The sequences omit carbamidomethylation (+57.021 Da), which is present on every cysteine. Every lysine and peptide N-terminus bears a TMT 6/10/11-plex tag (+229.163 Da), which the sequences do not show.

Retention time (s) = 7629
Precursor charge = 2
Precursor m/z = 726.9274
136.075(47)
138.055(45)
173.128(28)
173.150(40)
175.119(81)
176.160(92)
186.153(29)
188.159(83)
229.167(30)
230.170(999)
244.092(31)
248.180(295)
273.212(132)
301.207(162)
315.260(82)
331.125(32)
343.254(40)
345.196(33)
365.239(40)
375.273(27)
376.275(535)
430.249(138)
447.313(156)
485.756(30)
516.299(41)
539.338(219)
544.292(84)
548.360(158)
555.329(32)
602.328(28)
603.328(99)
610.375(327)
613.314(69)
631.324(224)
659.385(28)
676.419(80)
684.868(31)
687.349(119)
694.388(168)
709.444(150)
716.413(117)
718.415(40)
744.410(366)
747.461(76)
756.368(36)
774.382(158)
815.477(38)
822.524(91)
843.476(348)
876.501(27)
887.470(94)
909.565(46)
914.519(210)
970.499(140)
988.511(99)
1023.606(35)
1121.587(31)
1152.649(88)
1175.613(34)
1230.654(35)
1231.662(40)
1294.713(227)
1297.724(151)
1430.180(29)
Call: AENSLVAYK, 99%
Monoisotopic mass: 1451.8390 Da
Mass error: +0.9 ppm
Backbone bonds with an ion: 8 of 8
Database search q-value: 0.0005
Neutral mass: 1451.840 Da
Cleavage: one end was not made by the enzyme
Order taken from the database: none
Peaks accounted for:
- 136.075: imm(Y)
- 230.170: whole tag
- 244.092: internal-EN
- 273.212: a1
- 301.207: b1
- 331.125: internal-ENS
- 376.275: y1
- 430.249: b2
- 516.299: a3
- 539.338: y2
- 544.292: b3
- 603.328: a4
- 610.375: y3
- 613.314: b4-H2O
- 631.324: b4
- 709.444: y4
- 716.413: a5
- 718.415: parent-NH3++
- 744.410: b5
- 815.477: a6
- 822.524: y5
- 843.476: b6
- 909.565: y6
- 914.519: b7
- 1023.606: y7
- 1152.649: y8

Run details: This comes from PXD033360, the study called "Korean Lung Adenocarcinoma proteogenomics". Biological source: Homo sapiens. The digesting enzyme was trypsin. The instrument was Q Exactive, and the fragmentation method was HCD.